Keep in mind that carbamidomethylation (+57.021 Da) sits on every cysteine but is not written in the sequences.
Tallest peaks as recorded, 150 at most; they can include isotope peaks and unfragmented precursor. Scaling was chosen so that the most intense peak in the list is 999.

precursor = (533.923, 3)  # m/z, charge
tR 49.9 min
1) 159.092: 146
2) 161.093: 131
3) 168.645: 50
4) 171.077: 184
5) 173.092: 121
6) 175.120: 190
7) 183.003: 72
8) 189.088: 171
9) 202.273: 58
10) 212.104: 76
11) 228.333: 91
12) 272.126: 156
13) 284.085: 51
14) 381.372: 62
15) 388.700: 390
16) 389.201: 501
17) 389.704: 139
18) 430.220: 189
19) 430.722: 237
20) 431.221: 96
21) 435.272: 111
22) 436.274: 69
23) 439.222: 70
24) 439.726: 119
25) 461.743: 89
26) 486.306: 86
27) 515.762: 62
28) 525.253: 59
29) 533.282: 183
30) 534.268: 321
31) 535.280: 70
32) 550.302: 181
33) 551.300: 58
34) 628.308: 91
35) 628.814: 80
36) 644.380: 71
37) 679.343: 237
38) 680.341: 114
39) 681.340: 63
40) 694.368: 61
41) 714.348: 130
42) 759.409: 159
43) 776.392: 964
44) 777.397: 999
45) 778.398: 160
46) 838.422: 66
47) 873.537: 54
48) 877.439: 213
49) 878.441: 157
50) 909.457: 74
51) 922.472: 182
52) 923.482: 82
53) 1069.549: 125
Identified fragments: 175.120 y1 +R | 644.380 y5 | 759.409 y6 +D | 922.472 y7 +Y | 461.743 y7 2+ | 1069.549 y8 +F | 628.308 y9 2+ +W | 714.348 y11 2+ +GD | 173.092 b2 +AT | 212.104 b3-H2O | 159.092 Imm-W | 628.814 y9 2+ iso1 | 923.482 y7 iso1
Peptide: ATGDWFYDQKVNR - confident
Chemical formula: C72H102N20O22 | Calculated mass: 1598.7478 Da | Backbone bonds with an ion: 7 of 12 | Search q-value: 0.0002 | From protein: Synaptotagmin-like protein 4 (Sytl4, Q9R0Q1) | Residues: 114-126 | Order not shown by the fragments: A1-T2, G3-D4, Q9-N12
Another precursor seems to contribute: TSTPEDFIR, 2+, precursor 533.26. Ions: 189.088 b2 | 435.272 y3 | 550.302 y4 | 679.343 y5 | 776.392 y6 | 877.439 y7

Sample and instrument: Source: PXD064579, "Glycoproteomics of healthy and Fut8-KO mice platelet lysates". The sample analysed here came from Mus musculus. The peptides result from digestion with trypsin. Mass spectrometer: Orbitrap Exploris 480. Fragmentation method: HCD.